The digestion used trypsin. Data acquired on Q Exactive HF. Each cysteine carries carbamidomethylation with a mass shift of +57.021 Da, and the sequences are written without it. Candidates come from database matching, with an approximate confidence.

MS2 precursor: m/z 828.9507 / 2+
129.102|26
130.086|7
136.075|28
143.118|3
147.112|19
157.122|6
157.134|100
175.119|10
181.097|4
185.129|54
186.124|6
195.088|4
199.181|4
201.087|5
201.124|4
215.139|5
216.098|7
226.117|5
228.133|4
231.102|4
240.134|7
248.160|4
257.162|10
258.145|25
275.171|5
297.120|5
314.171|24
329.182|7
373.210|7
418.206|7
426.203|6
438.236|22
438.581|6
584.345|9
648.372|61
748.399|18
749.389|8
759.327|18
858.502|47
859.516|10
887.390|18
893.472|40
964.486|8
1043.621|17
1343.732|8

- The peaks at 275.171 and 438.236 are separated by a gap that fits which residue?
  The match is tyrosine (Y): gap 163.065, residue mass 163.063.

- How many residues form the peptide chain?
  15 residues.

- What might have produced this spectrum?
  AIEANDGKPLPLYQK
P(correct): 0.99

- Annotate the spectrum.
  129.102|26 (y1-H2O)
130.086|7 (y1-NH3)
136.075|28 (immonium Y)
143.118|3 (none)
147.112|19 (y1)
157.122|6 (none)
157.134|100 (a2)
175.119|10 (none)
181.097|4 (none)
185.129|54 (b2)
186.124|6 (int GK)
195.088|4 (none)
199.181|4 (none)
201.087|5 (int EA)
201.124|4 (none)
215.139|5 (none)
216.098|7 (none)
226.117|5 (none)
228.133|4 (none)
231.102|4 (none)
240.134|7 (none)
248.160|4 (none)
257.162|10 (y2-H2O)
258.145|25 (y2-NH3)
275.171|5 (y2)
297.120|5 (none)
314.171|24 (b3)
329.182|7 (none)
373.210|7 (none)
418.206|7 (none)
426.203|6 (none)
438.236|22 (y3)
438.581|6 (none)
584.345|9 (int PLPLY)
648.372|61 (y5)
748.399|18 (none)
749.389|8 (none)
759.327|18 (none)
858.502|47 (y7)
859.516|10 (none)
887.390|18 (none)
893.472|40 (none)
964.486|8 (none)
1043.621|17 (y9)
1343.732|8 (y12)

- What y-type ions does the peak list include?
  y1, y2, y3, y5, y7, y9 and y12.

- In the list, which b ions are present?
  b2 and b3.

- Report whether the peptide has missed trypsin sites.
  None were missed.